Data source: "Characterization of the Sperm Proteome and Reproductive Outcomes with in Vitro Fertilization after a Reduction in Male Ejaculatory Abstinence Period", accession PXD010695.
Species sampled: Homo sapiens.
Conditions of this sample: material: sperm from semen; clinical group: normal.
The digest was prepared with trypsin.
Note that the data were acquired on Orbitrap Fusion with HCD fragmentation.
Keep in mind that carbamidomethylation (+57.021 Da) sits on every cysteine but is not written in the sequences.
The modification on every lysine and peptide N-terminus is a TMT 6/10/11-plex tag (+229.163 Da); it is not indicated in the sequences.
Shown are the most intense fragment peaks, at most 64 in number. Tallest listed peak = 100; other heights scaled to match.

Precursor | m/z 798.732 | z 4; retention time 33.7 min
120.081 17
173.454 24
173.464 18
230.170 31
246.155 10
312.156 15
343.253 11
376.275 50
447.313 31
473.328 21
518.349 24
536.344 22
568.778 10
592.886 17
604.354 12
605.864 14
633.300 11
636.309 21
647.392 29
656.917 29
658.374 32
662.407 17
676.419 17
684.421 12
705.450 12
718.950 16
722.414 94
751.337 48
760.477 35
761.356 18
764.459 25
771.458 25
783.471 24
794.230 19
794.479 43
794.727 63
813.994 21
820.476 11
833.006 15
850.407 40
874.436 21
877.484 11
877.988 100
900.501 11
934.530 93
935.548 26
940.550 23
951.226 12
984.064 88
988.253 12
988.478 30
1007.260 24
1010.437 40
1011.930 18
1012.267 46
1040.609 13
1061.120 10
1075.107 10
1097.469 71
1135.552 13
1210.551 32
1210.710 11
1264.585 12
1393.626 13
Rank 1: LIKEELQSQVELLNSFEKK
Confidence: confident
Chemical formula: C134[13C]16H251N29[15N]4O41; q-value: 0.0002; Source protein: Tripeptidyl-peptidase 2 (TPP2, P29144); Residues: 169-187; Species: Homo sapiens
Fragment matches: imm. F (120.081); whole tag (230.170); b1 (343.253); y1 (376.275); b5^2+ (536.344); b6^2+ (592.886); y6^2+ (605.864); b7^2+ (656.917); y7^2+ (662.407); y8^2+ (718.950); b9^2+ (764.459); y9^2+ (783.471); p-H2O^4+ (794.230); p-NH3^4+ (794.479); p-NH3^4+ iso1 (794.727); b10^2+ (813.994); y10^2+ (833.006); y12^2+ (940.550); y14^2+ (1061.120); y6 (1210.710)
Further peaks fit a co-eluting peptide: EADESLNFEEQILEAAK, charge 3, m/z 798.76; its peaks: y2 (447.313); y3 (518.349); y4 (647.392); y5 (760.477); b5 (761.356); b6 (874.436); b7 (988.478); b8 (1135.552); b9 (1264.585); b10 (1393.626)